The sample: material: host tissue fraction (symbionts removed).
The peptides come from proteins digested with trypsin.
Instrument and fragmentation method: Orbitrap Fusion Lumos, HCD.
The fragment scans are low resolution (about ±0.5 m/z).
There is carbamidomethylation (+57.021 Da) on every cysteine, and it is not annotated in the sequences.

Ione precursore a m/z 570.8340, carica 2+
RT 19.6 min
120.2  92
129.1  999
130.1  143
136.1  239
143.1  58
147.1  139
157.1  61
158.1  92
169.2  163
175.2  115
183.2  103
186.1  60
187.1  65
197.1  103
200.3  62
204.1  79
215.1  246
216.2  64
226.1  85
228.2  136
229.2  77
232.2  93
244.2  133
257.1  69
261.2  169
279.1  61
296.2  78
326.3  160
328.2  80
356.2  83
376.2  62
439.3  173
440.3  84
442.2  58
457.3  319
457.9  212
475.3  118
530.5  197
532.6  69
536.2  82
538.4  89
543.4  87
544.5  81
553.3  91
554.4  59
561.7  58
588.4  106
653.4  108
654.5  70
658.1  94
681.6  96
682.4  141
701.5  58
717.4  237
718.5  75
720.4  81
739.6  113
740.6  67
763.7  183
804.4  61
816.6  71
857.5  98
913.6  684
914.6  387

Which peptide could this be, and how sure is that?
KVPVEIVDNK - 99%

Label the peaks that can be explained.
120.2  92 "unknown"
129.1  999 "y(1)-18"
130.1  143 "unknown"
136.1  239 "unknown"
143.1  58 "unknown"
147.1  139 "y(1)"
157.1  61 "unknown"
158.1  92 "unknown"
169.2  163 "unknown"
175.2  115 "unknown"
183.2  103 "unknown"
186.1  60 "unknown"
187.1  65 "unknown"
197.1  103 "unknown"
200.3  62 "a(2)"
204.1  79 "unknown"
215.1  246 "unknown"
216.2  64 "unknown"
226.1  85 "unknown"
228.2  136 "b(2)"
229.2  77 "unknown"
232.2  93 "unknown"
244.2  133 "y(2)-17"
257.1  69 "unknown"
261.2  169 "y(2)"
279.1  61 "unknown"
296.2  78 "unknown"
326.3  160 "unknown"
328.2  80 "unknown"
356.2  83 "unknown"
376.2  62 "y(3)"
439.3  173 "unknown"
440.3  84 "unknown"
442.2  58 "unknown"
457.3  319 "y(8)^2 or y(4)-18"
457.9  212 "unknown"
475.3  118 "y(4)"
530.5  197 "unknown"
532.6  69 "unknown"
536.2  82 "unknown"
538.4  89 "unknown"
543.4  87 "unknown"
544.5  81 "unknown"
553.3  91 "b(5)"
554.4  59 "unknown"
561.7  58 "unknown"
588.4  106 "y(5)"
653.4  108 "unknown"
654.5  70 "unknown"
658.1  94 "unknown"
681.6  96 "unknown"
682.4  141 "unknown"
701.5  58 "unknown"
717.4  237 "y(6)"
718.5  75 "y(6) M+1"
720.4  81 "unknown"
739.6  113 "unknown"
740.6  67 "unknown"
763.7  183 "unknown"
804.4  61 "unknown"
816.6  71 "y(7)"
857.5  98 "unknown"
913.6  684 "y(8)"
914.6  387 "y(8) M+1"

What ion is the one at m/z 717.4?
m/z 717.4 = y(6); the last 6 residues (EIVDNK), charge 1+.

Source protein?
Calponin-homology (CH) domain-containing protein (A0A913WYH0), residues 1007 to 1016 (other genes whose proteins hold it: 1).

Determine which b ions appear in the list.
b2 and b5.